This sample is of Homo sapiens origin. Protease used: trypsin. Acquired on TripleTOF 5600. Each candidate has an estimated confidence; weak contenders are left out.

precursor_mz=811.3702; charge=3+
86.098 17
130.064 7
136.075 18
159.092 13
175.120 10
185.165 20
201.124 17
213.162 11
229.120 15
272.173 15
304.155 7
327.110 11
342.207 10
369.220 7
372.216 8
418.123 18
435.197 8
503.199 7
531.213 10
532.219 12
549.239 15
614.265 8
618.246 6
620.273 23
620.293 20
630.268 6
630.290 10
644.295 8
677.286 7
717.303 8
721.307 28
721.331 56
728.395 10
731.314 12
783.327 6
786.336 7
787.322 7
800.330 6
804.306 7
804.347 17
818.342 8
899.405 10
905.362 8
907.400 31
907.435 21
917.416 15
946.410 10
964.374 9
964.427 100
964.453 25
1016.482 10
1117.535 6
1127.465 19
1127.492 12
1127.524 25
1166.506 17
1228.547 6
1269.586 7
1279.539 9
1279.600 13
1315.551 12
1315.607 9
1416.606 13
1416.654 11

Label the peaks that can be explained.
{"y1 +R": 175.120, "y2 +E": 304.155, "y3 +M": 435.197, "y4 +N": 549.239, "y5 +A": 620.273, "y6 +T": 721.331, "y7 +W": 907.400, "y8 +G": 964.427, "y9 +Y": 1127.492, "y10 +T": 1228.547, "y11 +S": 1315.551, "y12 +T": 1416.606, "b2 +LV": 213.162, "b6": 644.295, "b7 +C(+57.02)": 804.347, "b8 +I": 917.416, "b9 +V": 1016.482, "b10 +T": 1117.535, "y4-NH3": 532.219, "y8-H2O": 946.410, "b4-H2O": 369.220, "b7-H2O": 786.336, "b8-H2O": 899.405, "a2": 185.165, "int(VT)": 201.124, "int(PC(+57.02)C(+57.02)IV)": 630.268, "int(PC(+57.02)C(+57.02)IVT)": 731.314, "Imm-L/I": 86.098, "Imm-Y": 136.075, "Imm-W": 159.092}

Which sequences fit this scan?
LVSSPC(+57.02)C(+57.02)IVTSTYGWTANMER
Assignment confidence: secure, 99%
Competing matches: -